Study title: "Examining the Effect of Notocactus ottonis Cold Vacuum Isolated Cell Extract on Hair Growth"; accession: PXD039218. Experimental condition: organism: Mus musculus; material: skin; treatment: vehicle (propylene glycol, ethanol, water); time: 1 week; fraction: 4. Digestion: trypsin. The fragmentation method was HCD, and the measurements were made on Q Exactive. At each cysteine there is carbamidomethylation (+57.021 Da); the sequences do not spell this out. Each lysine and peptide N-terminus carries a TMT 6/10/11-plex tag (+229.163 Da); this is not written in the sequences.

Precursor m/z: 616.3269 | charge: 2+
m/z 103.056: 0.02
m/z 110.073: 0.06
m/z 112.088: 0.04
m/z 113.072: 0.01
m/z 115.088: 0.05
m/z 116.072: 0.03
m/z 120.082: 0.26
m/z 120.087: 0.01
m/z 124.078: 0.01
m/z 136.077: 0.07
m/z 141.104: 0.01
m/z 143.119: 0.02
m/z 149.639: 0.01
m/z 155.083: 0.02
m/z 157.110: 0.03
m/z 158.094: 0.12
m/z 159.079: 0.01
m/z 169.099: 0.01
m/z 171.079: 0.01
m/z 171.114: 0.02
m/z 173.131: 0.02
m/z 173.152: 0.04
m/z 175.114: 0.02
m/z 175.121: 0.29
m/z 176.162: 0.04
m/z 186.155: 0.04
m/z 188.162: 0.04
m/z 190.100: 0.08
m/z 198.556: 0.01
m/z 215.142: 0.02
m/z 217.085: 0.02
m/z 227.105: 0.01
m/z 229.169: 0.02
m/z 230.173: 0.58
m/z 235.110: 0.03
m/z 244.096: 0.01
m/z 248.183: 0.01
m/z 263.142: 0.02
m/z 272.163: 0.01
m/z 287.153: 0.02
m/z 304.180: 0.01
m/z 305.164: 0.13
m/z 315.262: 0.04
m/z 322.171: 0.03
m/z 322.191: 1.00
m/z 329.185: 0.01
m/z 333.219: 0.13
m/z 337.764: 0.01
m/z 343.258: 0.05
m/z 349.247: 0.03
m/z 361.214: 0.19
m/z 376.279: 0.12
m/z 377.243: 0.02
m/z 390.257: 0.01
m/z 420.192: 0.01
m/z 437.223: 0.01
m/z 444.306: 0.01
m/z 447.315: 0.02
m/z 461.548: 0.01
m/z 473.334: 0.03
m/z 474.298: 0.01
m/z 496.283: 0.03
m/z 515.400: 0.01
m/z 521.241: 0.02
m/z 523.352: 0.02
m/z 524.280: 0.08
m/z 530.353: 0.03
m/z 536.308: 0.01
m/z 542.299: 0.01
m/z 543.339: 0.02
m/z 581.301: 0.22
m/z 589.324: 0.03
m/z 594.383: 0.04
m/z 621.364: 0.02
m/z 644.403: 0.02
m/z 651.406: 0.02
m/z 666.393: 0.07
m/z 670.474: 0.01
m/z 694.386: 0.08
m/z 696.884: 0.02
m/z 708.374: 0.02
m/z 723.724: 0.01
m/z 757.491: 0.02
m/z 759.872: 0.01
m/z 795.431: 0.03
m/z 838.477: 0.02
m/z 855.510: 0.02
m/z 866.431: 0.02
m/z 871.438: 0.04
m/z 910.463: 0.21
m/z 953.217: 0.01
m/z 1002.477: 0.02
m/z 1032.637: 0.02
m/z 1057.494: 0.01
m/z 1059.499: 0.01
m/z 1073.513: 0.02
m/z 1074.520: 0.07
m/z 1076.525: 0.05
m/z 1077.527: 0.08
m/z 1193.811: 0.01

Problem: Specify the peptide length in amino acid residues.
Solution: 8 amino acid residues.

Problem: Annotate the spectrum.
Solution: y1+ at 175.121, y2+ at 322.191, y3+ at 437.223, y6+ at 708.374, y7+ at 871.438, b1+ at 361.214, b2+ at 524.280, b3+ at 581.301, b4+ at 694.386, b5+ at 795.431, b6+ at 910.463, y1-H2O+ at 157.110, y1-NH3+ at 158.094, y2-H2O+ at 304.180, y2-NH3+ at 305.164, y3-NH3+ at 420.192, y4-NH3+ at 521.241, a1+ at 333.219, a2+ at 496.283, a4+ at 666.393, int(GI-CO) at 143.119, int(GI) at 171.114, int(IT) at 215.142, int(TD) at 217.085, int(GIT) at 272.163, Imm-R-NH3 at 112.088, Imm-F at 120.082, Imm-Y at 136.077, tag ion at 230.173

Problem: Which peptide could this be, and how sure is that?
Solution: MYGITDFR
Confidence in the match: 0.99

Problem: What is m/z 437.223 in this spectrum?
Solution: The signal at m/z 437.223 corresponds to y3+, namely the last 3 residues (DFR), charge 1+.

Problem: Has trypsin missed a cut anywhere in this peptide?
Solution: There are none.

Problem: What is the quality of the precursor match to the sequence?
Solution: By calculation the m/z is 616.3208, which means an error of +9.9 ppm.

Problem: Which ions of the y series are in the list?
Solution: y1, y2, y3, y6 and y7.